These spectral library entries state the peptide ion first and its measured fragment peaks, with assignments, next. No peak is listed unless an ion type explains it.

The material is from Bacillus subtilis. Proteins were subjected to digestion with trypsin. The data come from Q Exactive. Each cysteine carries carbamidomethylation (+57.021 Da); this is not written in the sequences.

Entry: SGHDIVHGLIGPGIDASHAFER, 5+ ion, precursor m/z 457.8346
110.0717|43[imm H] 120.0810|21[imm F] 143.1172|22[GL-CO internal]
155.0816|8[GP internal] 159.0758|8[AS internal] 171.1127|9[GL internal]
175.1182|20[y1] 199.1788|27[LI-CO internal] 213.1584|11[IV internal]
227.1733|41[LI internal] 286.1398|6[GID internal] 330.1626|23[y5++]
373.6819|34[b7++] 400.5300|13[y11+++] 402.1925|100[b8++]
409.1995|31[y7++] 449.7336|8[b9-H2O++] 451.2300|11[y3]
466.7109|75[y8++] 515.2740|9[b10++] 522.2672|35[y4]
543.7859|43[b11++] 551.7649|34[y10++] 620.8160|6[b13++]
659.3182|13[y5] 746.3500|23[b7] 803.3853|10[b8]
817.3896|8[y7] 932.4272|11[y8]
Assignment confidence: 99%

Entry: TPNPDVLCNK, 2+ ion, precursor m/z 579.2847
129.1022|43[y1-H2O] 130.0859|9[y1-NH3] 133.0430|3[imm C(cam)]
147.1130|16[y1] 171.1127|37[a2] 184.1067|10[PN-CO internal]
187.1073|12[DV-CO internal] 199.1069|53[b2] 212.1029|46[PN internal]
213.0878|14[PD internal] 215.1025|4[DV internal] 244.1298|4[y2-NH3]
261.1560|11[y2] 275.0802|3[CN internal] 295.1392|4[b3-H2O]
296.1228|4[b3-NH3] 312.1555|9[PDV internal] 313.1465|9[b3]
403.1741|3[y3-H2O] 404.1588|4[y3-NH3] 421.1881|27[y3]
423.2121|26[y7++] 426.2005|4[NPDV internal] 471.2286|3[y8-H2O++]
471.7239|4[y8-NH3++] 480.2341|10[y8++] 528.7570|20[y9++]
534.2694|26[y4] 570.2785|4[parent-H2O++] 570.7697|8[parent-NH3++]
624.2937|8[b6] 633.3422|15[y5] 719.3697|3[b7-H2O]
737.3806|7[b7] 748.3660|12[y6] 828.3839|7[y7-NH3]
845.4277|100[y7] 959.4475|33[y8]
Assignment confidence: 99%